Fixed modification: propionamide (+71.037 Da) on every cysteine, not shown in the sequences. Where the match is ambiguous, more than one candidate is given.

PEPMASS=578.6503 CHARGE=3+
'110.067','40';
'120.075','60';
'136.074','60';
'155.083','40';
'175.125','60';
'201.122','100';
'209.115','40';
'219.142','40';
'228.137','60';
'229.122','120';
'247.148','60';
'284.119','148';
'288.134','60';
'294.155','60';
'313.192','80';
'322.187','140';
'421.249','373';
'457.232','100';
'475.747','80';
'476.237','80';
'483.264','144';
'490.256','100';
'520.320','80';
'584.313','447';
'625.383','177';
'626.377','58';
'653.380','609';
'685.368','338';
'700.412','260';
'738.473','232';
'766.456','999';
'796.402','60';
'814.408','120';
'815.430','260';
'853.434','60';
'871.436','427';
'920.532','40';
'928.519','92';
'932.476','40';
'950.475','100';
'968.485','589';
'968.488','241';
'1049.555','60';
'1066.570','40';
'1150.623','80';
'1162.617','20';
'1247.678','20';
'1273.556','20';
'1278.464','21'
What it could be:
- FVVHGLIPGETYVFR - 0.99
Modified residues: none; Molecular formula: C84H124N20O20; Monoisotopic mass: 1732.9301 Da; Precursor mass error: -0.6 ppm; Share of listed intensity explained: 67%; Bond coverage: 10 of 14; From protein: Myomesin 2a (myom2a, A0A8C4HV11); Position in protein: 642-656; Measured neutral mass: 1732.929 Da
Matched peaks: 322.187 = y2 +FR | 421.249 = y3 +V | 584.313 = y4 +Y | 685.368 = y5 +T | 814.408 = y6 +E | 871.436 = y7 +G | 968.485 = y8 +P | 247.148 = b2 +FV | 483.264 = b4 +VH | 653.380 = b6 +GL | 766.456 = b7 +I | 920.532 = b9 +PG | 1150.623 = b11 +ET | 796.402 = y6-H2O | 853.434 = y7-H2O | 950.475 = y8-H2O | 475.747 = y8-H2O^2 | 476.237 = y8-NH3^2 | 625.383 = a6 | 155.083 = internal-PG | 294.155 = internal-VHG | 136.074 = imm. Y

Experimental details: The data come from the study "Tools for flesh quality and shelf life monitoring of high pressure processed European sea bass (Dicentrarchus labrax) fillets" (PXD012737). The sample analysed here came from Dicentrarchus labrax. The study tests how high pressure processing (600 MPa, 25 °C, 5 min) affects the quality and shelf life of European sea bass fillets stored at 2 °C, compared with unprocessed control fillets. Label-free SWATH-MS proteomics was run on pooled myofibrillar and sarcoplasmic protein extracts from control and processed fillets after short-term and long-term storage. Recorded for this sample: run type: pooled QC. Proteins were digested with trypsin. What were the spectra measured on? TripleTOF 5600.